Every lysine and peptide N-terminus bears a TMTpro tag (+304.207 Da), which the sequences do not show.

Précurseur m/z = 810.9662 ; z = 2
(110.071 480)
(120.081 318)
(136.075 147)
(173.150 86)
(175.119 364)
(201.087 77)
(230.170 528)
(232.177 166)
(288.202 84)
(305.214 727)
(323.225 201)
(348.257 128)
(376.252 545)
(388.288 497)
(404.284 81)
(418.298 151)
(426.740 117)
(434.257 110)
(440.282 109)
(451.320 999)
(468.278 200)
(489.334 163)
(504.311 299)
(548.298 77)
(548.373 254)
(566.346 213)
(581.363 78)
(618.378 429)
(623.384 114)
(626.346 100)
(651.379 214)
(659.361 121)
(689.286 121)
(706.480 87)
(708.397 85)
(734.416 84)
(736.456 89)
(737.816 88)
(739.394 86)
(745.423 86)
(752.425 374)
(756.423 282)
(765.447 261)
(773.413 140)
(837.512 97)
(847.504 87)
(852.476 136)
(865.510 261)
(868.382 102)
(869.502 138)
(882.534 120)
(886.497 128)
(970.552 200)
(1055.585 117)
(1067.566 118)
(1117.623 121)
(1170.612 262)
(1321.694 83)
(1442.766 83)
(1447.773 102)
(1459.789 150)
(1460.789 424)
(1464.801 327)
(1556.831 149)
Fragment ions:
451.320 → y1 +K
566.346 → y2 +D
756.423 → y3 +W(kyn)
869.502 → y4 +I
970.552 → y5 +T
1117.623 → y6 +F
376.252 → b1 +A
504.311 → b2 +Q
651.379 → b3 +F
752.425 → b4 +T
865.510 → b5 +I
1055.585 → b6 +W(kyn)
1170.612 → b7 +D
739.394 → y3-NH3
852.476 → y4-NH3
426.740 → y4-NH3^2
734.416 → b4-H2O
847.504 → b5-H2O
348.257 → a1
623.384 → a3
837.512 → a5
120.081 → F immonium
305.214 → whole tag
Best match: AQFTIW(kyn)DK
ID confidence: 0.90
Could also be: none found
PTMs: oxidation to kynurenine on W6
Monoisotopic mass: 1619.9168 Da
Precursor mass error: +0.6 ppm
Intensity explained: 45%
Cleavages seen: 7 of 7
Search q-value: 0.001
Protein match: Large ribosomal subunit protein mL39 (Mrpl39, Q9JKF7)
Residues: 305-312
Taxon: Mus musculus
Precursor neutral mass: 1619.918 Da
Order not fixed by the main ion series: none

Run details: The sample is from Mus musculus. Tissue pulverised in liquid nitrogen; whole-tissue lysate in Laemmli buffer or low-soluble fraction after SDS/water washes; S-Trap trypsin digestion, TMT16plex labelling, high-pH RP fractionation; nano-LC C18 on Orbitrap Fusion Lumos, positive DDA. Experimental condition: strain: C57BL/6J; genotype: wild type; mixed in run: ages 6, 15, 24 and 30 months. The digest was prepared with trypsin. Data acquired on Orbitrap Fusion Lumos.